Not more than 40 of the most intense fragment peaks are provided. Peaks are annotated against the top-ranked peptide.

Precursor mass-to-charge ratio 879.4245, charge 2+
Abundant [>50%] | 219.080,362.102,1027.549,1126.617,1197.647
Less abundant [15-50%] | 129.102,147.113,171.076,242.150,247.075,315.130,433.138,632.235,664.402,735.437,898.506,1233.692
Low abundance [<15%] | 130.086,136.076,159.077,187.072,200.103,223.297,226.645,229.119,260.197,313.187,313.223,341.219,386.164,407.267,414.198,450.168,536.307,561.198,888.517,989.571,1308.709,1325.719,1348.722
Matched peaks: 147.113 y1, 260.197 y2, 407.267 y3, 536.307 y4, 664.402 y5, 735.437 y6, 898.506 y7, 1027.549 y8, 1126.617 y9, 1197.647 y10, 1325.719 y11, 247.075 b2, 362.102 b3, 433.138 b4, 561.198 b5, 632.235 b6, 129.102 y1-H2O, 130.086 y1-NH3, 219.080 a2, 159.077 int(DA-CO), 187.072 int(DA), 200.103 int(AQ), 229.119 int(VE), 315.130 int(DAQ), 136.076 immonium Y
Matches:
- DMDAQAVEYAKEFLK, 99%
Mods: none
Chemical formula: C78H120N18O26S
Theoretical neutral mass: 1756.8342 Da
Cleavages seen: 13 of 14
From protein: DUF2024 family protein (NVIE_026300, A0A060HK63)
Protein positions: 44-58
Taxon: Nitrososphaera viennensis
Neutral mass: 1756.834 Da
Order not fixed by the main ion series: D1-M2

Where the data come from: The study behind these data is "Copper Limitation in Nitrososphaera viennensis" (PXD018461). Taxonomy: Nitrososphaera viennensis EN76. Protease used: trypsin. Spectra from Q Exactive Plus. Note that fragments of known charge are reported as if singly charged.